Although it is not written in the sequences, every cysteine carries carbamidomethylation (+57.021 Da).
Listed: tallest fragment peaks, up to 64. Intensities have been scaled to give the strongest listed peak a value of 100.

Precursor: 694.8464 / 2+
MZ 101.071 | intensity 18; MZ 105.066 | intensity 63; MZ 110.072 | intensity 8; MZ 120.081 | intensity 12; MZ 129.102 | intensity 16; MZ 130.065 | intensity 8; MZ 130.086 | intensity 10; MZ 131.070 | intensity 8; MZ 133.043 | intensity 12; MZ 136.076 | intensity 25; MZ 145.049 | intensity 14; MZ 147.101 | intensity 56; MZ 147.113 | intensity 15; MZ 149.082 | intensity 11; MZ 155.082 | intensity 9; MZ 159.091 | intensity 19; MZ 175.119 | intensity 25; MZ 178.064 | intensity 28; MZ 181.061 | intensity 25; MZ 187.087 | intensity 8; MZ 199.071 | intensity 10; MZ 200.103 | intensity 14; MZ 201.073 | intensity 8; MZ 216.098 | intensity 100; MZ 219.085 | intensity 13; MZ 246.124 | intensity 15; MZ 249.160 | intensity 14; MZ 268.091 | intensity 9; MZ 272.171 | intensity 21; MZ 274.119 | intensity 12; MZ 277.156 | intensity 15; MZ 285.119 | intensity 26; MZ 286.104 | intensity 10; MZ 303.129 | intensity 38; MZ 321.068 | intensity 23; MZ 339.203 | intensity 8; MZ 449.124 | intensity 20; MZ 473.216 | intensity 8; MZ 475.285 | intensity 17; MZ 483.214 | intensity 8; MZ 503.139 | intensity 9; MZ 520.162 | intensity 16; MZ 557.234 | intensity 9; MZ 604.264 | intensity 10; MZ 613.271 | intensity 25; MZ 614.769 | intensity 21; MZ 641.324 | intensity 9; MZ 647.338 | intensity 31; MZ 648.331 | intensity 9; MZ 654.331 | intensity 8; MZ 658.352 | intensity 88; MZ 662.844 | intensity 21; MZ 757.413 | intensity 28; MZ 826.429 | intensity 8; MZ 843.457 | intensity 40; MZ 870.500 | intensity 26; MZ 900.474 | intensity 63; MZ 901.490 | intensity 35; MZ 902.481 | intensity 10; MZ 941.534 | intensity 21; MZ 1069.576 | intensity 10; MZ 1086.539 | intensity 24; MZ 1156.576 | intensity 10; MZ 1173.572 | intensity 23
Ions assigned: y1 +K (147.11), y4 +NTL (475.29), y6 +GD (647.34), y8 +PV (843.46), y9 +G (900.47), y10 +W (1086.54), y11 +S (1173.57), b2 +SQ (216.10), b3 +S (303.13), y1-H2O (129.10), y1-NH3 (130.09), y8-NH3 (826.43), y11-NH3 (1156.58), b2-NH3 (199.07), b3-H2O (285.12), b3-NH3 (286.10), immonium Q (101.07), immonium W (159.09)
Interpretation: SQSWGPVGDNTLK
Est. probability: 99%
Close rivals: none
PTMs: none
Calculated monoisotopic mass: 1387.6732 Da
Bonds covered: 7 of 12
Measured neutral mass: 1387.678 Da
Stretches of unproven order: S1-Q2, P6-V7, G8-D9, N10-L12
Probable co-eluting peptide: CCQALVPGISER, charge 2, m/z 695.34; its peaks: y1 (175.12), b2 (321.07), b3 (449.12), b4 (520.16), y6 (658.35), y7 (757.41), y8 (870.50), y9 (941.53)

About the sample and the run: The origin of the sample is Chlamydomonas reinhardtii. Conditions of this sample: strain: 21gr (CC-1690, mt+); genotype: wild type; material: cilia. For digestion, trypsin was used. Instrument: Q Exactive HF (fragmentation by HCD).